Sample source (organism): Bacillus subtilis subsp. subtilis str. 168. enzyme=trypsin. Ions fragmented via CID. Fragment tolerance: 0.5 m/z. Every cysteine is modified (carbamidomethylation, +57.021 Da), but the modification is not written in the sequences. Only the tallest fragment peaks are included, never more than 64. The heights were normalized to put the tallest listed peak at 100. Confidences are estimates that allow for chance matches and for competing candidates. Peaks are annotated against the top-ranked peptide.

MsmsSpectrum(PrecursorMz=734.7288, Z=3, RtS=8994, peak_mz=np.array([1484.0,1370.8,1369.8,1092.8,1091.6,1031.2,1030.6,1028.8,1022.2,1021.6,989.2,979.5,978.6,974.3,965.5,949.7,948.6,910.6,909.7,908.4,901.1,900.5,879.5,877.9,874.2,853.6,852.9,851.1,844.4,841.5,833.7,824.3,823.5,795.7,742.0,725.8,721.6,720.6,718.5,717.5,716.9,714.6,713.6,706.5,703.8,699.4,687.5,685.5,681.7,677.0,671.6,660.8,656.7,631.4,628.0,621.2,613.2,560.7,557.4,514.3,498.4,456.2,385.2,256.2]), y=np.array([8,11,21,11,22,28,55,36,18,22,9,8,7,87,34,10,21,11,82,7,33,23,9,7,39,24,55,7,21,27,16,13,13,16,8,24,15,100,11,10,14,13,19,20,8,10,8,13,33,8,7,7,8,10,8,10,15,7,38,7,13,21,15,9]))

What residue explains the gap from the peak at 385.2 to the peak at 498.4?
Measured gap 113.2 versus residue mass 113.1: a match to leucine or isoleucine (L/I).

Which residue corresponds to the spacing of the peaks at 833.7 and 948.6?
Observed 114.9, residue mass 115.0, matched to aspartate (D).

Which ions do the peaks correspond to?
256.2,b2+
385.2,b3+
456.2,y4+
498.4,b4+
557.4,y5+
613.2,y10++
628.0,b10++
681.7,y11++
685.5,b11++
687.5,y17+++
720.6,y6+
721.6,y6+ isotope
742.0,b12++
795.7,y13++
823.5,b13++ or b7-H2O+
833.7,y7+
841.5,b7+
852.9,y14++
874.2,b14++
900.5,y15-H2O++
909.7,y15++
948.6,y8+
949.7,y8+ isotope
974.3,y16++
978.6,b8+
1021.6,y17-H2O++
1028.8,b17++
1030.6,y17++
1091.6,b9+
1092.8,b9+ isotope
1369.8,b11+
1370.8,b11+ isotope

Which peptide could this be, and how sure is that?
(+43.01)-VLELDEVHIYDLYTPLVK
Probability: 90%